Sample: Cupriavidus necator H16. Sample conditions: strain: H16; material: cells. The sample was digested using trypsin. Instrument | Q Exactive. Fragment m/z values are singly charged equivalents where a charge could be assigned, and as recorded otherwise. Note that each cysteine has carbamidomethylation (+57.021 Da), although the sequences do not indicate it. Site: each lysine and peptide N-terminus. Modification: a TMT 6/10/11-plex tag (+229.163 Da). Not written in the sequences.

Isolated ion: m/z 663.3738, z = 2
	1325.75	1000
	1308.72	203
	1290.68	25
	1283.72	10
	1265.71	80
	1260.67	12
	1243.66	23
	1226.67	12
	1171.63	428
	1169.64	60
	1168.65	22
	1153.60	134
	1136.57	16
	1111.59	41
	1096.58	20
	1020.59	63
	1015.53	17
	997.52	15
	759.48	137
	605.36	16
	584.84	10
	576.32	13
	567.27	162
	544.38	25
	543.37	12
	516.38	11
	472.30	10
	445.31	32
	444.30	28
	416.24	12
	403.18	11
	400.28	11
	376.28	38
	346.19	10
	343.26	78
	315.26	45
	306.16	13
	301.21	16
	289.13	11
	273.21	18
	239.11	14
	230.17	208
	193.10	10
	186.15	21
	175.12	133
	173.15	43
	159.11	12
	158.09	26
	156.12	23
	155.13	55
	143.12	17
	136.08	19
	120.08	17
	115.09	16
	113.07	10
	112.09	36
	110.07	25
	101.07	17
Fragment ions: {"y1 +R": 175.12, "y2 +M": 306.16, "y4 +FN": 567.27, "b3 +GKD": 759.48, "b5 +FN": 1020.59, "b6^2+ +M": 576.32, "y1-17": 158.09, "y2-17": 289.13, "y3-17": 403.18, "parent": 1325.75, "imm. R-17": 112.09, "imm. F": 120.08, "intact tag": 230.17}
Putative peptide: GKDFNMR, probability 85%
Mods: only the fixed ones | Monoisotopic mass: 1324.7327 Da | Error: +0.2 ppm | Share of listed intensity explained: 51% | Backbone bonds with an ion: 3 of 6 | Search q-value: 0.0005 | Residues whose order the peaks leave open: G1-D3, F4-N5